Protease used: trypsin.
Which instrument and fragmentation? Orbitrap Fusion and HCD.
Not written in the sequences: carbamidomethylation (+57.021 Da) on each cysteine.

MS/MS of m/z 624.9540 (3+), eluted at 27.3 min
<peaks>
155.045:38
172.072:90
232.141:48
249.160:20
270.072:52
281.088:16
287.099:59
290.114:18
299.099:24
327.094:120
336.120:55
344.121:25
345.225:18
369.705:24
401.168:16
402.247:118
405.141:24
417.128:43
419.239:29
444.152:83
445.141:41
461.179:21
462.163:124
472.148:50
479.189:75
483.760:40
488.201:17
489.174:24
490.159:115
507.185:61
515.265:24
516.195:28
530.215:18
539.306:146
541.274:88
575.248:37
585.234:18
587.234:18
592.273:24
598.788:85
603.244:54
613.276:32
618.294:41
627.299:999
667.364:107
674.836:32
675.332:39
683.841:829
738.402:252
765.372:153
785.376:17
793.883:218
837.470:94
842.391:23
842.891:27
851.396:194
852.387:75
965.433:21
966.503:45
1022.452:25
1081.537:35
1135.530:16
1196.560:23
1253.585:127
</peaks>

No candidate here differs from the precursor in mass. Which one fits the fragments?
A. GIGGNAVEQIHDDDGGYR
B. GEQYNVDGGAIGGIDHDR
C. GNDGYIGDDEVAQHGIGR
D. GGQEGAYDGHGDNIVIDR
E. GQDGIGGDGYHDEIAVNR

Choice C (GNDGYIGDDEVAQHGIGR).

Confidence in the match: very high, 99%
Ions assigned: 232.141 -> y2, 345.225 -> y3, 402.247 -> y4, 539.306 -> y5, 667.364 -> y6, 738.402 -> y7, 369.705 -> y7(2+), 837.470 -> y8, 419.239 -> y8(2+), 483.760 -> y9(2+), 1081.537 -> y10, 541.274 -> y10(2+), 1196.560 -> y11, 598.788 -> y11(2+), 1253.585 -> y12, 627.299 -> y12(2+), 683.841 -> y13(2+), 765.372 -> y14(2+), 793.883 -> y15(2+), 851.396 -> y16(2+), 172.072 -> b2, 287.099 -> b3, 344.121 -> b4, 507.185 -> b5, 618.294 -> y12-H2O(2+), 674.836 -> y13-H2O(2+), 675.332 -> y13-NH3(2+), 785.376 -> y15-NH3(2+), 842.391 -> y16-H2O(2+), 842.891 -> y16-NH3(2+), 155.045 -> b2-NH3, 270.072 -> b3-NH3, 327.094 -> b4-NH3, 489.174 -> b5-H2O, 490.159 -> b5-NH3, 603.244 -> b6-NH3, 479.189 -> a5, 336.120 -> internal DGY, 401.168 -> internal IGDD, 417.128 -> internal GDDE